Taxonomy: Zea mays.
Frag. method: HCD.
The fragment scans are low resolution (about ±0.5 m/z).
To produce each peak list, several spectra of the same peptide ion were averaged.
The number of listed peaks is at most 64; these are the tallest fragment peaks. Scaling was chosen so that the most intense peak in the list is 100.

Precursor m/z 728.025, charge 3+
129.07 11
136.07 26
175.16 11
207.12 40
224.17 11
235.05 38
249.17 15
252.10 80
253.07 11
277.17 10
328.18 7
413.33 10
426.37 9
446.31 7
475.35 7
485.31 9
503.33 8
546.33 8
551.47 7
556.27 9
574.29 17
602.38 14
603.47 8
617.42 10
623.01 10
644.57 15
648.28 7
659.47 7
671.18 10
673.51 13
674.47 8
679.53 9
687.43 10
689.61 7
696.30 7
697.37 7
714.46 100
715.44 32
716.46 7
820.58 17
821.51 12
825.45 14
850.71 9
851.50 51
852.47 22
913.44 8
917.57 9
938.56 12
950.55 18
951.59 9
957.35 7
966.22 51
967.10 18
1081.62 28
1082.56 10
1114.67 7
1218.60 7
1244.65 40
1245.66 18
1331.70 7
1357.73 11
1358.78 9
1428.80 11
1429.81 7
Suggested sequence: HNPGGGSFAIYMVHPNGTGLR - firm
Chemical formula: C96H144N30O27S | Share of listed intensity explained: 71%
Fragment matches: 136.07 = Imm-Y | 175.16 = y(1) | 224.17 = a(2) | 235.05 = b(2)-17 | 252.10 = b(2) | 328.18 = y(3)-17 | 413.33 = b(9)^2 | 426.37 = y(8)^2 | 446.31 = y(4) | 485.31 = y(5)-18 | 503.33 = y(5) | 551.47 = b(11)^2 | 617.42 = y(6) | 623.01 = y(11)^2 | 644.57 = y(19)^3 | 679.53 = y(12)^2 | 696.30 = y(7)-18 | 697.37 = y(7)-17 | 714.46 = y(7) | 715.44 = y(7) M+1 | 825.45 = b(9) | 851.50 = y(8) | 852.47 = y(8) M+1 | 917.57 = y(18)^2 | 938.56 = b(10) | 950.55 = y(9) | 951.59 = y(9) M+1 | 966.22 = y(19)^2 | 1081.62 = y(10) | 1082.56 = y(10) M+1 | 1244.65 = y(11) | 1245.66 = y(11) M+1 | 1331.70 = b(13) | 1357.73 = y(12) | 1358.78 = y(12) M+1 | 1428.80 = y(13) | 1429.81 = y(13) M+1